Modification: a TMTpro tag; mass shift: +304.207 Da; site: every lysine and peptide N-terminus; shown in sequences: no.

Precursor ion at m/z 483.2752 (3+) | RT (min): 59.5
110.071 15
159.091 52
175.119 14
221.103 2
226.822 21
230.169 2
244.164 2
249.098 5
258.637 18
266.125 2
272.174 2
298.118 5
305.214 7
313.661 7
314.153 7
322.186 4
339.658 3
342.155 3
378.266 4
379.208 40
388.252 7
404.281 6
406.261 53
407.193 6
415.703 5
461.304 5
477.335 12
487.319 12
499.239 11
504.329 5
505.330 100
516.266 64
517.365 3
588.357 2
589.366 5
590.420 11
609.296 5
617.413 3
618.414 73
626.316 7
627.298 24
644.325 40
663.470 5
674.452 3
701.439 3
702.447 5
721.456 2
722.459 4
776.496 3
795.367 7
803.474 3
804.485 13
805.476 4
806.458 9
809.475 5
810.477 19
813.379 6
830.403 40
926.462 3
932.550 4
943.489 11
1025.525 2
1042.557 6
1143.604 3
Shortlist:
#1 TVIWQHGFR [99%]
Modifications: only the fixed ones
Mass error: -1.3 ppm
Explained intensity: 80%
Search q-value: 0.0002
Protein: Dipeptide transport system permease protein DppB (appB, Q6ML30)
Taxon: Bdellovibrio bacteriovorus
Neutral mass: 1446.804 Da
Stretches of unproven order: none
Fragment annotation: 175.119 = y1; 322.186 = y2; 379.208 = y3; 516.266 = y4; 258.637 = y4++; 644.325 = y5; 830.403 = y6; 415.703 = y6++; 943.489 = y7; 1042.557 = y8; 406.261 = b1; 505.330 = b2; 618.414 = b3; 804.485 = b4; 932.550 = b5; 499.239 = y4-NH3; 627.298 = y5-NH3; 314.153 = y5-NH3++; 813.379 = y6-NH3; 407.193 = y6-NH3++; 926.462 = y7-NH3; 1025.525 = y8-NH3; 487.319 = b2-H2O; 378.266 = a1; 477.335 = a2; 590.420 = a3; 776.496 = a4; 266.125 = internal-QH; 342.155 = internal-HGF; 110.071 = imm(H); 159.091 = imm(W); 305.214 = tag ion

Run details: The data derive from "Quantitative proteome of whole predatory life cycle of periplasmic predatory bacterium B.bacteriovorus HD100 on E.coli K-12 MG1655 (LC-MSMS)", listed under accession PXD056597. This one is from Bdellovibrio bacteriovorus HD100. Recorded for this sample: strain: HD100 and K-12 MG1655; material: cell pellet; genotype: wild type; medium: Ca/HEPES buffer. Protease: trypsin. Instrument for these spectra: Orbitrap Fusion Lumos.